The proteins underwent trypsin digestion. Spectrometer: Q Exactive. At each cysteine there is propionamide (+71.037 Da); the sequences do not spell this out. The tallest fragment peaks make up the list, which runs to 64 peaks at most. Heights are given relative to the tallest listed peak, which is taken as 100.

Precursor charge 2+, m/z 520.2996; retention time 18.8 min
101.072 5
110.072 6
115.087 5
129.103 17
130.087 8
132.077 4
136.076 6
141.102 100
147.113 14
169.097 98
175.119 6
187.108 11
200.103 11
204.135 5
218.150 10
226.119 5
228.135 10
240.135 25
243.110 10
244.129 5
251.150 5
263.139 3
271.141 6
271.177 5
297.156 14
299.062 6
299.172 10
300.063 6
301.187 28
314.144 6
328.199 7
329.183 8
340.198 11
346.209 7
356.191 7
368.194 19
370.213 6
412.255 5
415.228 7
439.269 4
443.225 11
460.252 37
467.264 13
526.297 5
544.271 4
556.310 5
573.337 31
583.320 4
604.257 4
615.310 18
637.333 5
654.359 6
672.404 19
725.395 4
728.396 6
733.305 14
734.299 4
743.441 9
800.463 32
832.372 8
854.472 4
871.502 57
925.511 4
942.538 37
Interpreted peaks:
- imm. Q, 101.072
- y1-H2O, 129.103
- y1-NH3, 130.087
- a2, 141.102
- y1, 147.113
- b2, 169.097
- int. QA, 200.103
- y2, 218.150
- int. IN, 228.135
- b3, 240.135
- int. NQ, 243.110
- int. AAGA, 271.141
- b4, 297.156
- int. AGAV, 299.172
- int. NQA, 314.144
- y3-H2O, 328.199
- y3-NH3, 329.183
- a5, 340.198
- y3, 346.209
- int. INQ, 356.191
- b5, 368.194
- a6, 439.269
- y4-NH3, 443.225
- y4, 460.252
- b6, 467.264
- y5-NH3, 556.310
- y5, 573.337
- y6, 672.404
- y7, 743.441
- y8, 800.463
- y9-NH3, 854.472
- y9, 871.502
- y10-NH3, 925.511
- y10, 942.538
Sequences that fit:
#1 PAAGAVINQAK (high, 99%)
Modified residues: none | Explained intensity: 77% | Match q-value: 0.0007 | Neutral mass: 1038.585 Da | Order not shown by the fragments: none